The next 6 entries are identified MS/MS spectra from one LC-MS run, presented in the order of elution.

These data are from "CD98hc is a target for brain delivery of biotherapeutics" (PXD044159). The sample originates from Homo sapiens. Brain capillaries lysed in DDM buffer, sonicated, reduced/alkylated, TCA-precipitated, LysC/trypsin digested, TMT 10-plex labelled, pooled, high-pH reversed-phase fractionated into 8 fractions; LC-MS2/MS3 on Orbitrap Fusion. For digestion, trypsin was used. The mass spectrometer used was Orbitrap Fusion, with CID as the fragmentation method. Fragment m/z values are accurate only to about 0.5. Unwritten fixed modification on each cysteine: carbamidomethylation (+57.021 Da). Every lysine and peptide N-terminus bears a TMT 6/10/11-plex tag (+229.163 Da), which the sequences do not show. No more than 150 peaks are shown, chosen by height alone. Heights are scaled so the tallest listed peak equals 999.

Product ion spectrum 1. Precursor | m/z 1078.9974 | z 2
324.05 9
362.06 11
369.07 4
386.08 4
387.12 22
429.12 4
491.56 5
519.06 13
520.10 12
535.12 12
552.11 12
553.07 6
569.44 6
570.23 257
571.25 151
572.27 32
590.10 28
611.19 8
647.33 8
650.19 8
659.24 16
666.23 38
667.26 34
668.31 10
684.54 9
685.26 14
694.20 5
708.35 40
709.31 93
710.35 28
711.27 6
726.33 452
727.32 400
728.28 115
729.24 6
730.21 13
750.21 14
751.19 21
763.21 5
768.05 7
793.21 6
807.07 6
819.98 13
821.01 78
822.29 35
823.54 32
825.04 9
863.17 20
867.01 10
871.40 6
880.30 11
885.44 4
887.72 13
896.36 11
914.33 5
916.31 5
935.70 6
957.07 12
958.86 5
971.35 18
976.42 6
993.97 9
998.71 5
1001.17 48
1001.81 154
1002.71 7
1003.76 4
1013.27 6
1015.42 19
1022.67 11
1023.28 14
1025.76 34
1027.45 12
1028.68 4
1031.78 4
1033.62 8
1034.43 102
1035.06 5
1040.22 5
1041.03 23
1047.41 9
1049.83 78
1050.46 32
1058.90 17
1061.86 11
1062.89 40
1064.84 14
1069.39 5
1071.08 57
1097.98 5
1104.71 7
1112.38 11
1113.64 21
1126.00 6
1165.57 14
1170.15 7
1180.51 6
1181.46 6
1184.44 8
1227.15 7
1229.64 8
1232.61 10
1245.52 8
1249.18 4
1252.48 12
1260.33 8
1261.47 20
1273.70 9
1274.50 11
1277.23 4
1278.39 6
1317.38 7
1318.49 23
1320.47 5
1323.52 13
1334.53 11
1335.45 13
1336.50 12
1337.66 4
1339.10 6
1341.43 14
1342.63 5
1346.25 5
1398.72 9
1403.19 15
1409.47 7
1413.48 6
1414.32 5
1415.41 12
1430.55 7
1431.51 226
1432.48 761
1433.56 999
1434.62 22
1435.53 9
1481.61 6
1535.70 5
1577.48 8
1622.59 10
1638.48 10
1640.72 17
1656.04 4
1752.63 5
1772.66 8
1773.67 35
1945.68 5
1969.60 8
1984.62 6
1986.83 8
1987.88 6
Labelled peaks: 726.33: y7, 590.10: b3 +CEA, 1431.51: b11, 708.35: y7-18, 709.31: y7-17, 823.54: y8-18, 1318.49: y13-18, 710.35: y7-17 isotope
Possible sequences:
* CEACAPGHFGDPSRPGGR (0.90)
Elemental formula: C86[13C]4H138N29[15N]O28S2 | Share of listed intensity explained: 17%

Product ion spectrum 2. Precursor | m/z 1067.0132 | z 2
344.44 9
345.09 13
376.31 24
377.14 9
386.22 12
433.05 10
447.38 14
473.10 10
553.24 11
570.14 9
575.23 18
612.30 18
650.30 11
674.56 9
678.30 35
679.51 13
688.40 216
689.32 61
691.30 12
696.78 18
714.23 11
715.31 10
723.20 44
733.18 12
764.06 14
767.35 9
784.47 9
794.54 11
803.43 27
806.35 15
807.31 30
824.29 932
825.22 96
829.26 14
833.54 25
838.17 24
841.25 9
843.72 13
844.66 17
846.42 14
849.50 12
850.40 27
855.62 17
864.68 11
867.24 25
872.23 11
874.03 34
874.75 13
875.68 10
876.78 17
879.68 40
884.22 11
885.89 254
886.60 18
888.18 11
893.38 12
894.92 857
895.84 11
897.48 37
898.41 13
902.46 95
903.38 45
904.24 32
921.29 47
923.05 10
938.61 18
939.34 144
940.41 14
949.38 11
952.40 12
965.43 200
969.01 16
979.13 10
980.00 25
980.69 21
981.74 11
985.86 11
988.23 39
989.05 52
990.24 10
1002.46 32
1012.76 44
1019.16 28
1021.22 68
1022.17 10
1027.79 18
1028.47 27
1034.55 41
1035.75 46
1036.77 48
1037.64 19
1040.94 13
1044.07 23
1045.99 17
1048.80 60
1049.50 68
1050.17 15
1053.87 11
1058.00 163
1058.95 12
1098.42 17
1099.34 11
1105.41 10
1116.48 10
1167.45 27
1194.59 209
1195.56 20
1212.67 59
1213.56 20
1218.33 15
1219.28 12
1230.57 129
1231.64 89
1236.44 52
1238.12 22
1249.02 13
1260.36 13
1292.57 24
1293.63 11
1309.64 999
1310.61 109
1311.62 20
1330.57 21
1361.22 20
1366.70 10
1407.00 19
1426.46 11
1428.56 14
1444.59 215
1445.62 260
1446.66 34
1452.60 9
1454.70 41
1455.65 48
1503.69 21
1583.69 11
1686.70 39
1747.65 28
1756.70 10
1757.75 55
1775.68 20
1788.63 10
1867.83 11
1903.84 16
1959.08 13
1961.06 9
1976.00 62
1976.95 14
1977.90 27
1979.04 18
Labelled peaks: 824.29: y7, 939.34: y8 +D, 1236.44: y11 +PAE, 894.92: y15(2+), 897.48: b5, 1194.59: b8 +PAE, 1309.64: b9 +D, 1503.69: b11 +GH, 807.31: y7-17, 921.29: y8-18, 885.89: y15-18(2+), 1292.57: b9-17, 1058.00: parent-18(2+), 825.22: y7 isotope, 898.41: b5 isotope, 940.41: y8 isotope, 1195.56: b8 isotope, 1293.63: b9-17 isotope, 1310.61: b9 isotope
Possible sequences:
* DLPWRPAEDGHSHACR (0.98)
Elemental formula: C88[13C]4H138N29[15N]O27S | Share of listed intensity explained: 51%

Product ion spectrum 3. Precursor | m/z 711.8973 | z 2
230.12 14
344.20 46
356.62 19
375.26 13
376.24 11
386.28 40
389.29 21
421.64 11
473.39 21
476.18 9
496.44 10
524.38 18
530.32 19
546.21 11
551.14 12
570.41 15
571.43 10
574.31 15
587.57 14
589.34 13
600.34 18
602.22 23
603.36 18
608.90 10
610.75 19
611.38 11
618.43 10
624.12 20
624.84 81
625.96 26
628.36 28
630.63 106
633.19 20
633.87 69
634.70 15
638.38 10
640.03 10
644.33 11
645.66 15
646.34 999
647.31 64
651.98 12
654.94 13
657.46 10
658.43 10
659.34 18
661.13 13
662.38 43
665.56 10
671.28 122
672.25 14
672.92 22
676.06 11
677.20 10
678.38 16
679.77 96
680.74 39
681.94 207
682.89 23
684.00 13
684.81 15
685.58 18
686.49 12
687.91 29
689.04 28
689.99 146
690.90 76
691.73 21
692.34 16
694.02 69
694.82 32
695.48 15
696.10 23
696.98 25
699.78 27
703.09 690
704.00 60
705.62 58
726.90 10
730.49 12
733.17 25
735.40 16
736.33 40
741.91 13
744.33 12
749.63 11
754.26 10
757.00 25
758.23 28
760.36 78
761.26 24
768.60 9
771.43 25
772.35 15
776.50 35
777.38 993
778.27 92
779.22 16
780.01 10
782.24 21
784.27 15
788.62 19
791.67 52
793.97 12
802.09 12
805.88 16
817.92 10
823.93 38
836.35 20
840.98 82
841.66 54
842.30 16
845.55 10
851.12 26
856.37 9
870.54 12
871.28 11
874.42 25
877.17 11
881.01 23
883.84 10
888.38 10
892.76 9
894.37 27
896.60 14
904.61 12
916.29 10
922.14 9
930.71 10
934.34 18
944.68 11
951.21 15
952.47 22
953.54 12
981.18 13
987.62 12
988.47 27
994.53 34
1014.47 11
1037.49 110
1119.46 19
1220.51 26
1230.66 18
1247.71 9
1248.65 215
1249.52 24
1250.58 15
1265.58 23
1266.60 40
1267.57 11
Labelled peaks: 646.34: y6, 874.42: y8 +LD, 1037.49: y9 +Y, 386.28: b1 +R, 662.38: b3 +YL, 777.38: b4 +D, 1248.65: b9, 624.84: b9(2+), 628.36: y6-18, 760.36: b4-17, 703.09: parent-18(2+), 647.31: y6 isotope, 778.27: b4 isotope, 1249.52: b9 isotope
Possible sequences:
* RYLDGLTAER (0.99)
Elemental formula: C59[13C]4H104N17[15N]O19 | Share of listed intensity explained: 51%

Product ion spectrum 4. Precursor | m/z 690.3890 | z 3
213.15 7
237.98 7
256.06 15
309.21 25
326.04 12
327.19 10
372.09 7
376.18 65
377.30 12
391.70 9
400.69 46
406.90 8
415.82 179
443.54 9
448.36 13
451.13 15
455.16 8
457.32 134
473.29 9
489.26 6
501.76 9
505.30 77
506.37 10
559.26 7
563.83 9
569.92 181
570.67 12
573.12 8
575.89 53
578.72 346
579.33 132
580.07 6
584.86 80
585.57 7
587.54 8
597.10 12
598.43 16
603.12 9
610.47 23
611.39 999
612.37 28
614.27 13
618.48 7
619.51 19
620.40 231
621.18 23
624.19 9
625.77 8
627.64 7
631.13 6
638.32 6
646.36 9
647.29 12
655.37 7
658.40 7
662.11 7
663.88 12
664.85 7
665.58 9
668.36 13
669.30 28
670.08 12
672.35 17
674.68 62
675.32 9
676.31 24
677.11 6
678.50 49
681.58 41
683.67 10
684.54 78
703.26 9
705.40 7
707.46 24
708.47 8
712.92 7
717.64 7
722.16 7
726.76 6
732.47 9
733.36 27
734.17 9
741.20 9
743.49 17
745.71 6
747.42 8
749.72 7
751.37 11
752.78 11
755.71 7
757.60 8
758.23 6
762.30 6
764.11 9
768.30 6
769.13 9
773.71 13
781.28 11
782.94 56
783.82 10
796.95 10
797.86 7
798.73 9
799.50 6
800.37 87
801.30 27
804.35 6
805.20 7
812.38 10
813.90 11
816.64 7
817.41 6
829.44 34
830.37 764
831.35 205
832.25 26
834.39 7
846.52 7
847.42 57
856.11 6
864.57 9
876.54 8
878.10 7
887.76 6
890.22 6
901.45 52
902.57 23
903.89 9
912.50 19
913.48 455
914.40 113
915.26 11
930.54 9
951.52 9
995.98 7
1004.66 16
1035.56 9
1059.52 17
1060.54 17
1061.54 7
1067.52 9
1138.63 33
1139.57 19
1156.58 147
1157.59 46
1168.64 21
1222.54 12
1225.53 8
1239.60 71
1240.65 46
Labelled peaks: 376.18: y1 +K, 505.30: y2 +E, 733.36: y4 +DL, 830.37: y5 +P, 415.82: y5(2+), 901.45: y6 +A, 1156.58: y9 +PGT, 578.72: y9(2+), 800.37: b6, 913.48: b7 +L, 457.32: b7(2+), 1168.64: b10 +PGT, 584.86: b10(2+), 1239.60: b11 +A, 620.40: b11(2+), 782.94: b14(2+) +PDL, 847.42: b15(2+) +E, 1138.63: y9-18, 569.92: y9-18(2+), 575.89: b10-18(2+), 611.39: b11-18(2+), 377.30: y1 isotope, 506.37: y2 isotope, 734.17: y4 isotope, 801.30: b6 isotope, 831.35: y5 isotope, 902.57: y6 isotope, 914.40: b7 isotope, 1139.57: y9-18 isotope, 1157.59: y9 isotope, 1240.65: b11 isotope
Possible sequences:
* TSPVEGLPGTAPDLEK (0.99)
Elemental formula: C86[13C]8H155N19[15N]2O30 | Share of listed intensity explained: 74%

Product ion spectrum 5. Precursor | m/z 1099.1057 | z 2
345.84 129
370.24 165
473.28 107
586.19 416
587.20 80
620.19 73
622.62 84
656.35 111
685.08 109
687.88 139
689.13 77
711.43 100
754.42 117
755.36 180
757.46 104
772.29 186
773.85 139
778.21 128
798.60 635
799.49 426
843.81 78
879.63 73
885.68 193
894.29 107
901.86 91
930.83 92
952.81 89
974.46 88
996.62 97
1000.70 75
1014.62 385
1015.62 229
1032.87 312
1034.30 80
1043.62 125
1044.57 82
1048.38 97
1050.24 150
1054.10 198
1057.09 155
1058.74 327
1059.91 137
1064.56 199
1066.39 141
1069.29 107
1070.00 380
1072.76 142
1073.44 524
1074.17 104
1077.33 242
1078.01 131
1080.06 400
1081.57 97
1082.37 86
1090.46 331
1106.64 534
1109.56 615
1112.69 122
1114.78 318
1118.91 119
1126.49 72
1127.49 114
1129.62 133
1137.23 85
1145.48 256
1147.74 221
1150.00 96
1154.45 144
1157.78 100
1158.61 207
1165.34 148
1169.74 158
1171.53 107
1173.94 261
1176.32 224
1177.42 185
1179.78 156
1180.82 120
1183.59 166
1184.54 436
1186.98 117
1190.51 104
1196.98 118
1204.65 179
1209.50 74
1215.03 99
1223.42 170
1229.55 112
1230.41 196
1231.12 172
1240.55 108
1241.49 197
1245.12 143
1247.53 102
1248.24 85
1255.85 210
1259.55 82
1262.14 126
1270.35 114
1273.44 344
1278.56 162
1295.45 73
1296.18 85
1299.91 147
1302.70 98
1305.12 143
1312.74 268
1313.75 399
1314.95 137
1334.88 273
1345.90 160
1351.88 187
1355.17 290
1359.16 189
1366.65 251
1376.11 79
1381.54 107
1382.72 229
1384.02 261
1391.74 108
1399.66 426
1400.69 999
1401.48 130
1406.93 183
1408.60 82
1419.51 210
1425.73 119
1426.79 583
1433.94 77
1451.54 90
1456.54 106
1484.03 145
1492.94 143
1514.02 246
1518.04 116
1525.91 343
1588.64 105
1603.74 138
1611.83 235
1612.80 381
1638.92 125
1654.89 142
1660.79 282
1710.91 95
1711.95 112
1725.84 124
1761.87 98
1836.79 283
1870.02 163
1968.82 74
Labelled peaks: 798.60: y8, 1183.59: y12, 1312.74: y13 +E, 1425.73: y14 +L, 473.28: b2 +DQ, 772.29: b5 +LSV, 885.68: b6 +L, 1014.62: b7 +E, 1399.66: b11, 1710.91: b14 +IVV, 656.35: b4-17, 754.42: b5-18, 755.36: b5-17, 996.62: b7-18, 1382.72: b11-17, 586.19: y6 or b3, 1611.83: y16 or b13, 1090.46: parent-18(2+), 799.49: y8 isotope, 1015.62: b7 isotope, 1711.95: b14 isotope
Possible sequences:
* DQLSVLENGVDIVVGTPGR (0.90)
Elemental formula: C92[13C]4H162N25[15N]O32 | Share of listed intensity explained: 18%

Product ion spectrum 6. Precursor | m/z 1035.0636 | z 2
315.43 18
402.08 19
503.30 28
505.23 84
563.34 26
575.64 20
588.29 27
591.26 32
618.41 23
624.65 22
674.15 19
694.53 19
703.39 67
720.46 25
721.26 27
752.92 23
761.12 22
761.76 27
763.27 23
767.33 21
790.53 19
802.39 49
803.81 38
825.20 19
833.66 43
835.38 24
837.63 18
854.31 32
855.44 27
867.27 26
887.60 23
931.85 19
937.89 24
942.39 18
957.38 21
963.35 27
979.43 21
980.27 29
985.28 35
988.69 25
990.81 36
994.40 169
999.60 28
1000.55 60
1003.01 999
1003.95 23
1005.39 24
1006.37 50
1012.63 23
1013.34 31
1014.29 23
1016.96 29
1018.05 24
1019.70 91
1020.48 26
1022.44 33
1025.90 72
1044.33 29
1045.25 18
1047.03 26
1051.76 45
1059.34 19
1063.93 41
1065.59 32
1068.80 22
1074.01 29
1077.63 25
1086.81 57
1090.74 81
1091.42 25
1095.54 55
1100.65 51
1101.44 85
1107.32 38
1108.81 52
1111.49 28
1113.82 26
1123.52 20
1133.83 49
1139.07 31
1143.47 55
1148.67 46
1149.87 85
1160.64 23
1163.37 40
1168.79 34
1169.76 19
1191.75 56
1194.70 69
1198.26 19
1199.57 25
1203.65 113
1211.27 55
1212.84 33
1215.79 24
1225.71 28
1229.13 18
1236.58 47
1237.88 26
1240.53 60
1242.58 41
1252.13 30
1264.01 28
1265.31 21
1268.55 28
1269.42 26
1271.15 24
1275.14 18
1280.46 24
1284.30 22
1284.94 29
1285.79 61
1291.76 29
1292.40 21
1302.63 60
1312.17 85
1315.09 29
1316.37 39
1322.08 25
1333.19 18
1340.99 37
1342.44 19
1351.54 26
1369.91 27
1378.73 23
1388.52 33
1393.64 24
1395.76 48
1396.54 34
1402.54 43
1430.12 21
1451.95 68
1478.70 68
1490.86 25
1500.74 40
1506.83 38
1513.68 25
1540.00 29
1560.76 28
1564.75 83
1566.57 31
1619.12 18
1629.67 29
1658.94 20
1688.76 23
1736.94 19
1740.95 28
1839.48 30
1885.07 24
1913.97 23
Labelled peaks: 505.23: y2 +EK, 767.33: y4 +M[+15.9949]D, 979.43: y6 +LV, 1236.58: y8 +QE, 1478.70: y10 +EL, 591.26: b3 +VYV, 720.46: b4 +E, 1090.74: b7 +LQE, 1203.65: b8 +L, 1302.63: b9 +V, 1564.75: b11 +M[+15.9949]D, 1560.76: y11-17, 563.34: a3
Possible sequences:
* VYVELQELVM[+15.9949]DEK (0.90)
Elemental formula: C87[13C]8H155N17[15N]2O29S | Share of listed intensity explained: 11%